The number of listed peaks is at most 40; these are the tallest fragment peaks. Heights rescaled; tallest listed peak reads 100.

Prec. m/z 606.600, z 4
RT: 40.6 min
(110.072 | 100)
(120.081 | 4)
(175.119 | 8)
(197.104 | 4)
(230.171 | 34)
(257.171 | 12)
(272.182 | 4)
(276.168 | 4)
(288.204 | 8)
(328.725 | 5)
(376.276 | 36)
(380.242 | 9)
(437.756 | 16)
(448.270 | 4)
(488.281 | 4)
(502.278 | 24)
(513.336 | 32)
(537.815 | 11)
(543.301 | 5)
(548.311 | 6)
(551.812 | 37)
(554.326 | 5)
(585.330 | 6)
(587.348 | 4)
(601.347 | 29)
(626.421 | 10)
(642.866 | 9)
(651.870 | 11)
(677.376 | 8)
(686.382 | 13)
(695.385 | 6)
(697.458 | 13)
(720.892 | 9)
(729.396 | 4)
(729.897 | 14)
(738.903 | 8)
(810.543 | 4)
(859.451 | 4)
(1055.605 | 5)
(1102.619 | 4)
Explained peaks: Imm-H = 110.07, whole tag = 230.17, y_2²⁺ = 257.17, y_1 = 376.28, b_3²⁺ = 380.24, b_4²⁺ = 437.76, b_5²⁺ = 502.28, y_2 = 513.34, b_6-NH3²⁺ = 543.30, b_6²⁺ = 551.81, b_7²⁺ = 601.35, y_3 = 626.42, b_8-H2O²⁺ = 642.87, b_8²⁺ = 651.87, b_9-H2O²⁺ = 686.38, b_9²⁺ = 695.39, y_4 = 697.46, b_10-H2O²⁺ = 729.90, b_10²⁺ = 738.90, y_5 = 810.54, b_6 = 1102.62
Proposed peptide: (+229.16)-K(+229.16)GDDEVVTSSHLAIHK(+229.16)
Assignment confidence: 0.90
Close rivals: -
PTMs: a TMT 6/10/11-plex tag on the N-terminus, a TMT 6/10/11-plex tag on K1 and a TMT 6/10/11-plex tag on K16; Molecular formula: C98[13C]12H182N25[15N]3O32; Share of listed intensity explained: 80%; Cleavages seen: 13 of 15; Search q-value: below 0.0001; Taxon: Mus musculus; Neutral mass: 2422.371 Da; Residues whose order the peaks leave open: K1-D3

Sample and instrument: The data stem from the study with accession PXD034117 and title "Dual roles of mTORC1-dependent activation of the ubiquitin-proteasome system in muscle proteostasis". This one is from Mus musculus. Cleavage enzyme: trypsin. Tandem mass spectra were obtained on Q Exactive HF.